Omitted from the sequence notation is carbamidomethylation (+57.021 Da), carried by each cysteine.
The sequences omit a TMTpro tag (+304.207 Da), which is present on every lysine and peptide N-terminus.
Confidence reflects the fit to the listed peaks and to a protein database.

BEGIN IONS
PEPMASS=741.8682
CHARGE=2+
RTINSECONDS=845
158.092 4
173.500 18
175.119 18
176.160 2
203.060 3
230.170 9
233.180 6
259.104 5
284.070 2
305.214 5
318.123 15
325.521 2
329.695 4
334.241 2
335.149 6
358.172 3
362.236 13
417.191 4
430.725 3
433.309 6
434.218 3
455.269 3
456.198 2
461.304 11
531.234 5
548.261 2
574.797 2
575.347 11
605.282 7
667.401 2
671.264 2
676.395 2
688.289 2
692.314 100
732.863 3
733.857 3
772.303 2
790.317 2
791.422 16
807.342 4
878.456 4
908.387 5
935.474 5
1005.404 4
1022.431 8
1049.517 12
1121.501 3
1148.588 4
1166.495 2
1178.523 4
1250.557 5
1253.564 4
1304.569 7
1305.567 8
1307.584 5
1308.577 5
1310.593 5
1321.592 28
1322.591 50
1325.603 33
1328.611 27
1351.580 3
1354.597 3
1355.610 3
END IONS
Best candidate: GVNTDSGNVCR [almost certain, 99%]
Modifications: only the fixed ones | Monoisotopic mass: 1481.7217 Da | Precursor error: +0.1 ppm | Explained intensity: 53% | Protein's organism: Rattus norvegicus | Neutral mass: 1481.722 Da
Annotation:
158.092: y1-NH3
175.119: y1
259.104: internal-SGN
305.214: whole tag
318.123: y2-NH3
334.241: a1
335.149: y2
358.172: internal-SGNV
362.236: b1
417.191: y3-NH3
433.309: a2
434.218: y3
461.304: b2
531.234: y4-NH3
548.261: y4
575.347: b3
605.282: y5
676.395: b4
692.314: y6
732.863: prec-H2O++
790.317: y7-NH3
791.422: b5
807.342: y7
878.456: b6
908.387: y8
935.474: b7
1005.404: y9-NH3
1022.431: y9
1049.517: b8
1121.501: y10
1148.588: b9

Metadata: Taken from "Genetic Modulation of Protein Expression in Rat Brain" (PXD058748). The sample was obtained from Rattus norvegicus. Experimental condition: material: whole brain. Peptides were produced with trypsin as the protease. Which instrument and fragmentation? Orbitrap Fusion and HCD.